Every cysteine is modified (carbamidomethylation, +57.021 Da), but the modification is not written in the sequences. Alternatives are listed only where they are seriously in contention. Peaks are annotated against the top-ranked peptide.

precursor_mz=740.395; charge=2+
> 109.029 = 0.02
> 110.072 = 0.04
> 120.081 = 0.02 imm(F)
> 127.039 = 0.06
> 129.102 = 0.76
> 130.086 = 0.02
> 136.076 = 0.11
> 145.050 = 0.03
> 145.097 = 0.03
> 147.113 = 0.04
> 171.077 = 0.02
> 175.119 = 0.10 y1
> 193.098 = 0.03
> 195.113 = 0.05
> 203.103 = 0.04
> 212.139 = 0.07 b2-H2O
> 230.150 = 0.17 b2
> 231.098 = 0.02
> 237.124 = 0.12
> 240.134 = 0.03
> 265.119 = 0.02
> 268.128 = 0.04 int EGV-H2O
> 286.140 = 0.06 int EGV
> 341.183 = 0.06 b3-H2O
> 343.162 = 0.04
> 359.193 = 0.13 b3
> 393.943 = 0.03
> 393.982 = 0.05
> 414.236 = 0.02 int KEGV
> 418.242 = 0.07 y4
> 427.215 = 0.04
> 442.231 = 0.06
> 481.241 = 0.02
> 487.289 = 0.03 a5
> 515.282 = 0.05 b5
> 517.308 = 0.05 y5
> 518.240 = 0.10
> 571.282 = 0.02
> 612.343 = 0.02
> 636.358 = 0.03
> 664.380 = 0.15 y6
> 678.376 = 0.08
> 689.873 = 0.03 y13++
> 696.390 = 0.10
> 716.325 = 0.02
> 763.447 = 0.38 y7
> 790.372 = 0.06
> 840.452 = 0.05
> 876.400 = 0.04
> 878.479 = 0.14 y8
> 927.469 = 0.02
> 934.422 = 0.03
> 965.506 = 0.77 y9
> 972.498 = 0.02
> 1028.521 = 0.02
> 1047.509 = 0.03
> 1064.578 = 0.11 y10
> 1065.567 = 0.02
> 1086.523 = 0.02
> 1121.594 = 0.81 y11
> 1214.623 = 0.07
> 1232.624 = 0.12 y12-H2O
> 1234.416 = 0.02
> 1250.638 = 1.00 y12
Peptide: TKEGVSDVFVAATR - 99%
Modifications: none
Formula: C64H106N18O22
Calculated mass: 1478.7729 Da
Explained intensity: 64%
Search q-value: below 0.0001
Measured neutral mass: 1478.775 Da
Stretches of unproven order: A11-T13

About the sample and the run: Biological source: Schistosoma mansoni. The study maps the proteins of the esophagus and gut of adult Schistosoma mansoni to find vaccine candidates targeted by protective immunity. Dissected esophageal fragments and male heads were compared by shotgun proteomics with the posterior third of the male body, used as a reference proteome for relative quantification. Experimental condition: material: esophageal fragment; time: adult, 45 days after mouse infection. Cleavage enzyme: trypsin.